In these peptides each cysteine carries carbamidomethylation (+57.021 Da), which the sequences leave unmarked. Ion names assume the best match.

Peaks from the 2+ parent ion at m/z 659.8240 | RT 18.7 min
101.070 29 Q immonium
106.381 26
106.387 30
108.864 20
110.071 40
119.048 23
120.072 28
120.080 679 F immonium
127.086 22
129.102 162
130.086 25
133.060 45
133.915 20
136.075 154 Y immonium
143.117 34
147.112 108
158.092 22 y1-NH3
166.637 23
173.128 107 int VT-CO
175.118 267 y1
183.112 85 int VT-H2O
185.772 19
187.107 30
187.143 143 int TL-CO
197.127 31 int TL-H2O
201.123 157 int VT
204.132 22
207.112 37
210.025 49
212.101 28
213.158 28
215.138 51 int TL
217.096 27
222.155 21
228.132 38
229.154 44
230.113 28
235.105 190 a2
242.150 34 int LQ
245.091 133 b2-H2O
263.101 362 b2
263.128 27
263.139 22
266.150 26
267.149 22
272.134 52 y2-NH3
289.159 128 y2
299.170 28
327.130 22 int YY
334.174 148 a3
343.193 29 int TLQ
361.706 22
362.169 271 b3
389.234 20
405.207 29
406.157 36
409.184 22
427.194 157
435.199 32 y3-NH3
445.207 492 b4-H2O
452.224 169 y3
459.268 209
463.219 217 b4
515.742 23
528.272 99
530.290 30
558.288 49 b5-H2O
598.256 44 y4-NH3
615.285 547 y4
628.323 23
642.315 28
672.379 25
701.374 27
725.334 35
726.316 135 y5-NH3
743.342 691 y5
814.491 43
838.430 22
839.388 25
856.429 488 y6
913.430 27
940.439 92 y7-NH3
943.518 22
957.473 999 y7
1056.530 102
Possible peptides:
#1 (+27.99)-SFVTLQYYNR (prob. 90%)
Modifications: formylation on the N-terminus | Precursor error: -1.4 ppm | Intensity explained: 77% | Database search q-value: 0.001 | Protein: Malate synthase (masA, Q8T2K9) | Protein positions: 475-484 | Species: Dictyostelium discoideum | Observed mass: 1317.633 Da | Order not fixed by the main ion series: S1-F2

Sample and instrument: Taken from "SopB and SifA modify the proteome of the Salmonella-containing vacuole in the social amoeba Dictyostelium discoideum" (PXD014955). The study's record names Dictyostelium discoideum and Salmonella enterica subsp. enterica serovar Typhimurium str. 14028S. Sample conditions: fraction: gel slice 5. Peptides were generated by digestion with trypsin. Instrument: Q Exactive; fragmentation: HCD.